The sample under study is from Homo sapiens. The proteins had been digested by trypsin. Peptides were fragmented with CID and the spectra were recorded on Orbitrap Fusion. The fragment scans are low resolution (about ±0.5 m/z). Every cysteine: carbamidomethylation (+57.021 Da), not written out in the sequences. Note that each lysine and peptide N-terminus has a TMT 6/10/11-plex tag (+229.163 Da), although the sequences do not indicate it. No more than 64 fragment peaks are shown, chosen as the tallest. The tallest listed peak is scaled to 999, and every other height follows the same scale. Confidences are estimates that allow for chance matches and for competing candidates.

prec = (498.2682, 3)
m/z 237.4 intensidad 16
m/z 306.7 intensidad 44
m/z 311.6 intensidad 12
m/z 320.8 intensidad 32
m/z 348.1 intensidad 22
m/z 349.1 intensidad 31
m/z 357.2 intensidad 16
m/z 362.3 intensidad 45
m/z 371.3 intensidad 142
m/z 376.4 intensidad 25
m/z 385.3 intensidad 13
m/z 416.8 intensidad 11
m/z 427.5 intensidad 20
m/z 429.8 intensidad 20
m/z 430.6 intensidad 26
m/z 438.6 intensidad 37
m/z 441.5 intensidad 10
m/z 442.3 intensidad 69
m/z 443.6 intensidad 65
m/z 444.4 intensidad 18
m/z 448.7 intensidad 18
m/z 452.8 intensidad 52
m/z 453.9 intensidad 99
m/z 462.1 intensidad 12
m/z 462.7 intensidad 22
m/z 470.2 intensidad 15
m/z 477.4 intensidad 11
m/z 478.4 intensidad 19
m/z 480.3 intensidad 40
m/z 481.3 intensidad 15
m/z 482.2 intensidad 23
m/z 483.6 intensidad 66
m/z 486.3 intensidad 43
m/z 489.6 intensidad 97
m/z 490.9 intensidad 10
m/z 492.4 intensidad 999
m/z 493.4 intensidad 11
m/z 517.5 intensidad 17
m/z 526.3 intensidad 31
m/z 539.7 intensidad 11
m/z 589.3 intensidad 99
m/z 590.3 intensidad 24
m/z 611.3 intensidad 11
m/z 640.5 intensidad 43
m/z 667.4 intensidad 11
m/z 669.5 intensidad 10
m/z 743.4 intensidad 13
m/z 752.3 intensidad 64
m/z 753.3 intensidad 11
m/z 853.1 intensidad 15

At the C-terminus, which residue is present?
Arginine [R].

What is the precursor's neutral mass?
Result 1491.783 Da; calc: (m/z − 1.00728) × 3.

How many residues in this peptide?
It has 10 residues.

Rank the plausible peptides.
WSHTYFGLPR
Match probability: 0.99

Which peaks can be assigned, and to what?
y4: 442.3
y5: 589.3
y6: 752.3
b3: 640.5
b3(2+): 320.8
b4(2+): 371.3
b5(2+): 452.8
b6(2+): 526.3
p-18(3+): 492.4
y5 13C: 590.3
y6 13C: 753.3

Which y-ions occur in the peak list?
y4, y5 and y6.